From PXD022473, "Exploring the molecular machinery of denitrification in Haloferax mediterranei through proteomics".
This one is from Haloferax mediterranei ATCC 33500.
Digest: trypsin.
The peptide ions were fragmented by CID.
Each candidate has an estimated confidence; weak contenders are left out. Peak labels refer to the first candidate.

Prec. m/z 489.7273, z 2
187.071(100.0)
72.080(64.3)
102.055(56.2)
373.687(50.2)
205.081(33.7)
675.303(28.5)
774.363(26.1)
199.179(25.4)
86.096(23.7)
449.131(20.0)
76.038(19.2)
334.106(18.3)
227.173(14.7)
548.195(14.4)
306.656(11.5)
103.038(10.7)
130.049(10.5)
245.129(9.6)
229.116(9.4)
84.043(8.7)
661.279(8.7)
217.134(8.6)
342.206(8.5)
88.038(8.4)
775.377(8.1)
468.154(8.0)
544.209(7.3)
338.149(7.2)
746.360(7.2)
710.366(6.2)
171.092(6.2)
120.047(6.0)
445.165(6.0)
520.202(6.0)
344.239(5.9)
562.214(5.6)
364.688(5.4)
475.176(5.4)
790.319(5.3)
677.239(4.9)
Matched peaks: 72.080 (Imm-V), 76.038 (y1), 84.043 (Imm-E-H2O), 86.096 (Imm-L/I), 88.038 (Imm-D), 102.055 (Imm-E), 187.071 (y2-H2O), 199.179 (a2), 205.081 (y2), 227.173 (b2), 229.116 (int. LD), 334.106 (int. DAM[Oxidation]), 342.206 (b3), 449.131 (int. DAM[Oxidation]D), 548.195 (y5-H2O), 675.303 (b6), 710.366 (b7-CH4SO), 774.363 (b7)
Likeliest peptide: LLDAM[Oxidation]DVEG
Posterior probability: 0.99
Could also be: none
Formula: C40H67N9O17S; Precursor mass error: +2.5 ppm; Matched intensity: 70%; Bonds covered: 5 of 8; From protein: Poly(3-hydroxyalkanoate) polymerase subunit PhaE (phaE, I3R9Z3); Position in protein: 174-182; Stretches of unproven order: A4-D6